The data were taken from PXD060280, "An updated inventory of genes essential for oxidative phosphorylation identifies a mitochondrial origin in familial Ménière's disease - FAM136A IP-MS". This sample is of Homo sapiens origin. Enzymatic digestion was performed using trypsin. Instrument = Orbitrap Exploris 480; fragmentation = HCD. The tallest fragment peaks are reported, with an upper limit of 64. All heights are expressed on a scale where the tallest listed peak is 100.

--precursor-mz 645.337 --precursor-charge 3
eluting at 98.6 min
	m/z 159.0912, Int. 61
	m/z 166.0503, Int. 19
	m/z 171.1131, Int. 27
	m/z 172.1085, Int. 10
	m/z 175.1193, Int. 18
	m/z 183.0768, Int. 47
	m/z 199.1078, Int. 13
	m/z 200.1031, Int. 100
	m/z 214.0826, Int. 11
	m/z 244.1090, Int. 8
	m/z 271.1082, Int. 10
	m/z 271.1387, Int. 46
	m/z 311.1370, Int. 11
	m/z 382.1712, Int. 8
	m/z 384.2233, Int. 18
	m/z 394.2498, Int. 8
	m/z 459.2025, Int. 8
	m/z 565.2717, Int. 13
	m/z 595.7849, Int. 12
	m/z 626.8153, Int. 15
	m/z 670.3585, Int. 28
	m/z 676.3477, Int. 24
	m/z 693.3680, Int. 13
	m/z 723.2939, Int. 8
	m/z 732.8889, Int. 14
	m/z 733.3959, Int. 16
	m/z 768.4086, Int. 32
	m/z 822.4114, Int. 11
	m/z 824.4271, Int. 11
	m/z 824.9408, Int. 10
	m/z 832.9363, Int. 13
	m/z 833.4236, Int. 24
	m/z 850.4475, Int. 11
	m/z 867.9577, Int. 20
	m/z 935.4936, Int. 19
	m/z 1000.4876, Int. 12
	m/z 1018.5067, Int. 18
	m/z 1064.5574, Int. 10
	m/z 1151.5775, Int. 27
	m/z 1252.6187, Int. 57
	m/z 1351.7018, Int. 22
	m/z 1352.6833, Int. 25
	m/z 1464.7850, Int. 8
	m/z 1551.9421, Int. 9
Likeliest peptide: AQAQALVTSELEKFQDR
Estimated confidence: 99%
Mods: none
Formula: C83H136N24O29
Backbone bonds with an ion: 12 of 16
Protein: Protein FAM136A (FAM136A, Q96C01)
Location: 62-78
Taxon: Homo sapiens
Measured neutral mass: 1932.989 Da
Specificity: one end was not made by the enzyme
Peaks accounted for:
175.1193 y1+ +R
565.2717 y4+ +FQD
693.3680 y5+ +K
822.4114 y6+ +E
935.4936 y7+ +L
1151.5775 y9+ +SE
1252.6187 y10+ +T
626.8153 y10++
1351.7018 y11+ +V
676.3477 y11++
1464.7850 y12+ +L
732.8889 y12++
768.4086 y13++ +A
867.9577 y15++ +AQ
200.1031 b2+ +AQ
271.1387 b3+ +A
183.0768 b2-NH3+
382.1712 b4-NH3+
172.1085 a2+
384.2233 internal AQAL
733.3959 y12++ M+1